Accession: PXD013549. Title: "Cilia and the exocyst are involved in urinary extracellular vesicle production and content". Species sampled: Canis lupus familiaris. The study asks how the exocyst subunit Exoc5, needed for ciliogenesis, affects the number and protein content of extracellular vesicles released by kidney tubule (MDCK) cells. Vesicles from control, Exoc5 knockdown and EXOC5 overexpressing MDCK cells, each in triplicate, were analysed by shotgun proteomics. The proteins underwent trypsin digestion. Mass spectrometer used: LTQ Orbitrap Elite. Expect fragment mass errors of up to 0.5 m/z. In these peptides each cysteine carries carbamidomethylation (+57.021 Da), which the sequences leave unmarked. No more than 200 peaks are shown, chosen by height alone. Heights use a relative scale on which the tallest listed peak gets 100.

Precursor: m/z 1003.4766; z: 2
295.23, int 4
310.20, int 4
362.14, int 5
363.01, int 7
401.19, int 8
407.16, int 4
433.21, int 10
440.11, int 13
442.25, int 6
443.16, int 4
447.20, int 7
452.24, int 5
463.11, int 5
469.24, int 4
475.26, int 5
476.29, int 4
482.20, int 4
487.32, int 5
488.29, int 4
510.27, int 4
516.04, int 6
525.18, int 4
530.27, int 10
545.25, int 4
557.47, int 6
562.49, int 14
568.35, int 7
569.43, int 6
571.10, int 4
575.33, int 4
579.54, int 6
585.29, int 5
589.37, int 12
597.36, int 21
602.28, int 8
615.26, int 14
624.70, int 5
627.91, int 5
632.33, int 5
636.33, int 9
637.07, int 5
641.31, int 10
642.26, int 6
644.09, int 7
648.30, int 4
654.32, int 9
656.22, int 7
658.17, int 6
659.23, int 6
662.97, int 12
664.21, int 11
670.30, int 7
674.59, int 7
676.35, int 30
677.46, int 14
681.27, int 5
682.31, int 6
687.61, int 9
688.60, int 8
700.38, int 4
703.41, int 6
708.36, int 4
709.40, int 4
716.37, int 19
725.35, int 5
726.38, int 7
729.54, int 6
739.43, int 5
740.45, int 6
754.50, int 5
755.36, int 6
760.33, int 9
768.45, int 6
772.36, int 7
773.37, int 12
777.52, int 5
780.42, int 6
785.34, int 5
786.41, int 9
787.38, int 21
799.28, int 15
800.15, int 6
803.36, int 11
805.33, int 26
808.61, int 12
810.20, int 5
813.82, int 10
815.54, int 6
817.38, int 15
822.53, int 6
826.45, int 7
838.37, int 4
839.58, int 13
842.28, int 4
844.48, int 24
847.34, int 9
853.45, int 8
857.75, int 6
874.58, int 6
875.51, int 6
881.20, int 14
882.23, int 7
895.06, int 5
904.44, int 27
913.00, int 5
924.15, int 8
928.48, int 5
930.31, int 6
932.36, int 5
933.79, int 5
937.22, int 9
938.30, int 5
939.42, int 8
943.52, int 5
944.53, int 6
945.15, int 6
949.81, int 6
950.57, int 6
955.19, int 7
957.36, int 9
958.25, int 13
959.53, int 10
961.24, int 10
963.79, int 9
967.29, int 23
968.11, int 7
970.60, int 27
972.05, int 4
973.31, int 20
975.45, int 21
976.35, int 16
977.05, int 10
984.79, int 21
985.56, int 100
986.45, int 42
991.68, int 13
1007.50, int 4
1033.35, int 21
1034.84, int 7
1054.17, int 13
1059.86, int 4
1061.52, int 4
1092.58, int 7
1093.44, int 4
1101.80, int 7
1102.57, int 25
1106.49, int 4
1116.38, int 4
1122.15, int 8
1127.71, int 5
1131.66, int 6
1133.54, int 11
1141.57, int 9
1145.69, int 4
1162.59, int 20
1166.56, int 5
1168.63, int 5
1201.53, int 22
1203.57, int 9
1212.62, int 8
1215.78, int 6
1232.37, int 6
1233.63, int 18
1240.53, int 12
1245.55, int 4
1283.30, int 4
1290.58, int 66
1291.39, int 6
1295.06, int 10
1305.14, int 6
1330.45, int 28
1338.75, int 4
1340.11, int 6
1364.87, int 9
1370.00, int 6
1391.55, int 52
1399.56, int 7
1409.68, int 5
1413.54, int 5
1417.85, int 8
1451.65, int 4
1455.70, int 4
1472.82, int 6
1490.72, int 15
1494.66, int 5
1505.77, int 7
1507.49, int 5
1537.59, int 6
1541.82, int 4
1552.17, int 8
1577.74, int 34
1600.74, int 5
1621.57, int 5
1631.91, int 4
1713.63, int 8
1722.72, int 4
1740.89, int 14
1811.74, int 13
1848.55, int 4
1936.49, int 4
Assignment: GHAYSVTGAEEVESGGSLQK (confidence 0.99)
Mods: none
Molecular formula: C84H132N24O33
Calculated monoisotopic mass: 2004.9389 Da
Precursor mass error: -0.1 ppm
Matched intensity: 32%
Bond coverage: 14 of 19
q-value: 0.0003
Stretches of unproven order: G1-H2, S17-K20
Fragment annotation: 401.19 -> a4, 475.26 -> y4, 589.37 -> y6, 597.36 -> b6-18, 615.26 -> b6, 676.35 -> y7, 677.46 -> y7 13C, 716.37 -> b7, 755.36 -> b8-18, 773.37 -> b8, 787.38 -> y8-18, 805.33 -> y8, 826.45 -> b9-18, 844.48 -> b9, 904.44 -> y9, 973.31 -> b10, 1033.35 -> y10, 1102.57 -> b11, 1162.59 -> y11, 1201.53 -> b12, 1233.63 -> y12, 1290.58 -> y13, 1291.39 -> y13 13C, 1330.45 -> b13, 1391.55 -> y14, 1399.56 -> b14-18, 1490.72 -> y15, 1577.74 -> y16, 1600.74 -> b17-18, 1713.63 -> b18-18, 1740.89 -> y17, 1811.74 -> y18